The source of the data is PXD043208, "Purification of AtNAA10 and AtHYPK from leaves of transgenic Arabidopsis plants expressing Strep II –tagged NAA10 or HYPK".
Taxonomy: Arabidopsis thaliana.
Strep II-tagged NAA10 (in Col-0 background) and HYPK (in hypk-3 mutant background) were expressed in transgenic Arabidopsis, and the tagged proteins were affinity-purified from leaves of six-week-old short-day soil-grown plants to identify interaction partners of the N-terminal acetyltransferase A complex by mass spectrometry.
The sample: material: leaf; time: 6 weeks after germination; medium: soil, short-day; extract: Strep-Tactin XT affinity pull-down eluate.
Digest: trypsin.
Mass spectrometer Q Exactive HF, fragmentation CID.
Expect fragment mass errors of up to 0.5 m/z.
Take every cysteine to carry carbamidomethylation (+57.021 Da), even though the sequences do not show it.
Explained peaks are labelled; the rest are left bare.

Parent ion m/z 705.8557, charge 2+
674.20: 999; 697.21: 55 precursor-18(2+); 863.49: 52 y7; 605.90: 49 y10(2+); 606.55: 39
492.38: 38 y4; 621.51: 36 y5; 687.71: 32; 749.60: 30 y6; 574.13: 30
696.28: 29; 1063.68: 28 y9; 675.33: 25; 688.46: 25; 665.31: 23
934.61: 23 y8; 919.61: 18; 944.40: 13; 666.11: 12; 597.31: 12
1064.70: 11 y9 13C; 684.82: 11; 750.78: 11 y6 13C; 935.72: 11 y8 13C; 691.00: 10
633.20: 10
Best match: SLM[+15.9949]EANKEFLGR
Confidence in the match: 0.99
Modified residues: oxidation on M3; Chemical formula: C60H99N17O20S; Calculated monoisotopic mass: 1409.6973 Da; Mass error: -0.3 ppm; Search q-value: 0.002; Stretches of unproven order: S1-L2, F9-R12